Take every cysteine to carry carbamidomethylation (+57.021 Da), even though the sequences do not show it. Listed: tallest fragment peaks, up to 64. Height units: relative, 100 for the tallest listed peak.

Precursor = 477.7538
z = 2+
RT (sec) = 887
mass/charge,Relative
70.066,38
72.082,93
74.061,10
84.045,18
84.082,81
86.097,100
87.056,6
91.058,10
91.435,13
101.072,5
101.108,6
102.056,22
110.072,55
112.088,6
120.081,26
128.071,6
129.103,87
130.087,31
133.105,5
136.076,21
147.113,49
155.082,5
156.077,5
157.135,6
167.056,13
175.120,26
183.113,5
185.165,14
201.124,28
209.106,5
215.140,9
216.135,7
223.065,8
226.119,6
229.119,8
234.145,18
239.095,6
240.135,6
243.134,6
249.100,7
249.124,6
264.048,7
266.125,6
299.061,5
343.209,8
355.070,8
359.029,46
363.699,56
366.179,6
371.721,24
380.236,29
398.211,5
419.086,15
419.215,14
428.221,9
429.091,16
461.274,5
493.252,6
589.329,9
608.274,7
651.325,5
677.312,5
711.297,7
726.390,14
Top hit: VEHQNLSK
Confidence: confident, 99%
PTMs: none
Error: +0.0 ppm
Explained intensity: 62%
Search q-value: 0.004
Protein's organism: Mus musculus
Observed mass: 953.493 Da
Order not fixed by the main ion series: none
Matched peaks:
86.097 → L/I immonium
72.082 → V immonium
129.103 → y1-H2O
84.082 → K-NH3 immonium
363.699 → y6²⁺
110.072 → H immonium
147.113 → y1
130.087 → y1-NH3
201.124 → a2
102.056 → E immonium
84.045 → E-H2O immonium
234.145 → y2
419.215 → y7-H2O²⁺
726.390 → y6
589.329 → y5
428.221 → y7²⁺
229.119 → b2
608.274 → b5
216.135 → y2-H2O
493.252 → int. HQNL
101.108 → K immonium
87.056 → N immonium
366.179 → b3
266.125 → int. HQ
101.072 → Q immonium
461.274 → y4

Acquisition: The sample was obtained from Mus musculus. Streptavidin bead pull-down of biotinylated proteins from TurboID-MFN2 expressing cells; LC-MS/MS on Q Exactive. Protein cleavage by trypsin. Instrument: Q Exactive; fragmentation: HCD.